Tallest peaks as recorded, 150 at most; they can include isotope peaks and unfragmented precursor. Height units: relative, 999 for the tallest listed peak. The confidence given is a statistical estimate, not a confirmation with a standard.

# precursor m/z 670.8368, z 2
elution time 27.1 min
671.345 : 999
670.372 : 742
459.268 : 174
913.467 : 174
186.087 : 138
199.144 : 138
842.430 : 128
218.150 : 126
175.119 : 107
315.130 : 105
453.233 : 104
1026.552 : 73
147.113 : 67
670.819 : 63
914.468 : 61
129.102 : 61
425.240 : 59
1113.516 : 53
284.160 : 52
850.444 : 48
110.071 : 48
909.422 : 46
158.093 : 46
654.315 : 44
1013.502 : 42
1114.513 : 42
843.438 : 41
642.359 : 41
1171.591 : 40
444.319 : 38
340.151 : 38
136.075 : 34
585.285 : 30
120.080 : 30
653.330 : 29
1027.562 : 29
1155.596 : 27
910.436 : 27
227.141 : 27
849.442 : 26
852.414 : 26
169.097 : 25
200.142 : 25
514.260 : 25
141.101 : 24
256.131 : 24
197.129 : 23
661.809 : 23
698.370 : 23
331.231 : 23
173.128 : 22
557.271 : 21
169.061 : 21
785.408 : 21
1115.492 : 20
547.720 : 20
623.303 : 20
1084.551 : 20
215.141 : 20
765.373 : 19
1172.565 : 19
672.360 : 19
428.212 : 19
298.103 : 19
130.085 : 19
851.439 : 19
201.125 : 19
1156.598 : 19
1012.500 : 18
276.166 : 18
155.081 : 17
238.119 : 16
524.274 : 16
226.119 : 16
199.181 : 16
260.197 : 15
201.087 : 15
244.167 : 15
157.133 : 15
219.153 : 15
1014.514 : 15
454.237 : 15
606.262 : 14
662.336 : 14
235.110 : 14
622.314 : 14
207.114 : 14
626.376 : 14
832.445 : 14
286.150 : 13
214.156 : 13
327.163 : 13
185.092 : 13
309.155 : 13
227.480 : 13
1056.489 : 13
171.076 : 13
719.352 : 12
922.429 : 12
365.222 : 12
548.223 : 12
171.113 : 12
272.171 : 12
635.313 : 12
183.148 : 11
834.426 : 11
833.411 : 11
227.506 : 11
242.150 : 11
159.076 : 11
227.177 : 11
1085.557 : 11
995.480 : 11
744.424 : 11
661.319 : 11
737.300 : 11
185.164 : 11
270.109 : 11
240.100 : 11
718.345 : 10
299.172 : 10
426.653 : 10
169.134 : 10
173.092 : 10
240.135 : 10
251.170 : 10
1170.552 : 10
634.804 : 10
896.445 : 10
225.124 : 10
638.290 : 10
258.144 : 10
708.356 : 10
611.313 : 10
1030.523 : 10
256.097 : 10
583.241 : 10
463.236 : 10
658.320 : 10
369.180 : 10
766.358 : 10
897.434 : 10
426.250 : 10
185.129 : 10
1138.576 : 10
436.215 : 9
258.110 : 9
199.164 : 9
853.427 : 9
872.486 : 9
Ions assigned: 175.12 = y_1 | 514.26 = y_4 | 698.37 = y_6 | 785.41 = y_7 | 842.43 = y_8 | 913.47 = y_9 | 1026.55 = y_10 | 1155.60 = y_11 | 186.09 = b_2 | 315.13 = b_3 | 428.21 = b_4 | 896.45 = y_9-17 | 1138.58 = y_11-17 | 169.06 = b_2-17 | 298.10 = b_3-17 | 158.09 = a_2 | 240.14 = int. GSI-18 | 242.15 = int. IAG | 258.14 = int. GSI | 110.07 = immonium H | 843.44 = y_8 M+1 | 914.47 = y_9 M+1 | 1027.56 = y_10 M+1 | 1156.60 = y_11 M+1
Hits: {"NAEIAGSIAAHMR": "very strong"}
Modifications: none
Precursor error: -5.7 ppm
Matched intensity: 20%
Bonds covered: 8 of 12
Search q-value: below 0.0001
From protein: Protein SCO1 homolog, mitochondrial (SCO1, A1A4J8)
Neutral mass: 1339.659 Da
Stretches of unproven order: N1-A2, I8-A9, A10-M12

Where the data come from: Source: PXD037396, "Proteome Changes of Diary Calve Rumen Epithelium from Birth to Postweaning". The biological material was derived from Bos taurus. Conditions of this sample: strain: Holstein; material: rumen epithelium. Proteolytic enzyme: trypsin. Instrument: Q Exactive HF, HCD.